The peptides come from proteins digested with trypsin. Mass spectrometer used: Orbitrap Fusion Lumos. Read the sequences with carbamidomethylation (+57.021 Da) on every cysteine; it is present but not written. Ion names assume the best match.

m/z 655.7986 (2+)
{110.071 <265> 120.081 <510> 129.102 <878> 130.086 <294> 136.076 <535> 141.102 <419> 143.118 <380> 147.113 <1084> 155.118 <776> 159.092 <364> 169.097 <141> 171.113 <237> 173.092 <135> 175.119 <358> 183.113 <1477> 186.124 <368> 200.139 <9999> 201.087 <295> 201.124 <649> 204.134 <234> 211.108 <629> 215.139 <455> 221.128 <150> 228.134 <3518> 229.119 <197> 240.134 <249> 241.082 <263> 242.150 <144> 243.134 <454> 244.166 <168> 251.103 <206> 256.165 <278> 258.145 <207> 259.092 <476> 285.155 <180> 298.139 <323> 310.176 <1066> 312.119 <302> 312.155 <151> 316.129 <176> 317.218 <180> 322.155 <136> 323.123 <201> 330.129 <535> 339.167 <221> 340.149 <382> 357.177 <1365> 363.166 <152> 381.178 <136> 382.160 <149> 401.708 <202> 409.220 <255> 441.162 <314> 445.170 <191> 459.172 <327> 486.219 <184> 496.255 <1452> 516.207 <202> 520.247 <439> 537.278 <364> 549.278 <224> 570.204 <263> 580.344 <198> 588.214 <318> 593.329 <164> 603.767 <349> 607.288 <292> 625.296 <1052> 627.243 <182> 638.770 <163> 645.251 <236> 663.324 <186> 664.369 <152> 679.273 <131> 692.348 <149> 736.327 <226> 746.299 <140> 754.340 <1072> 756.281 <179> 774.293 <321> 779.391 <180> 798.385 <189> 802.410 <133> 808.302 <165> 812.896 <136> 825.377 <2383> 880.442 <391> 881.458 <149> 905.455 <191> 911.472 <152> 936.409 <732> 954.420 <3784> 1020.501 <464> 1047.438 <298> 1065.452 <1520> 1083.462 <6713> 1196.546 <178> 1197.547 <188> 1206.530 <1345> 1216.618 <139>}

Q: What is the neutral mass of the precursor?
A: 1309.583 Da, found by subtracting 1.00728 from the m/z and multiplying the difference by 2.

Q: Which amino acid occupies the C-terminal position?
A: Lysine (K).

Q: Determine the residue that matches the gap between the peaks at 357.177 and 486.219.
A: Gap: 129.042 | Match: glutamate (E) | Residue mass: 129.043

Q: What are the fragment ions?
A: 129.102 y1-H2O, 130.086 y1-NH3, 136.076 Y immonium, 147.113 y1, 159.092 W immonium, 173.092 EA-CO internal, 200.139 a2, 201.087 EA internal, 211.108 b2-NH3, 215.139 LQ[+0.9840]-CO internal, 228.134 b2, 241.082 Q[+0.9840]E-H2O internal, 243.134 LQ[+0.9840] internal, 259.092 Q[+0.9840]E internal, 310.176 y2, 312.119 Q[+0.9840]EA-H2O internal, 316.129 EW internal, 330.129 Q[+0.9840]EA internal, 339.167 b3-H2O, 340.149 b3-NH3, 357.177 b3, 445.170 EEW internal, 459.172 Q[+0.9840]EAE internal, 486.219 b4, 496.255 y3, 516.207 AEEW internal, 607.288 y4-H2O, 625.296 y4, 736.327 y5-H2O, 754.340 y5, 825.377 y6, 936.409 y7-H2O, 954.420 y7, 1065.452 y8-H2O, 1083.462 y8, 1196.546 y9, 1197.547 y9 13C

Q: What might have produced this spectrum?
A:
1. NLQ[+0.9840]EAEEWYK | almost certain, 99%

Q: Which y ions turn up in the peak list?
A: y1, y2, y3, y4, y5, y6, y7, y8 and y9.

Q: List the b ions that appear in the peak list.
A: b2, b3 and b4.

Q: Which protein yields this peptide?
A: Vimentin (VIM, P08670), residues 283 to 292 (shared; other genes: 1).

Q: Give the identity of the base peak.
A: m/z 200.139: a2, the first 2 residues (NL), charge 1+, minus CO.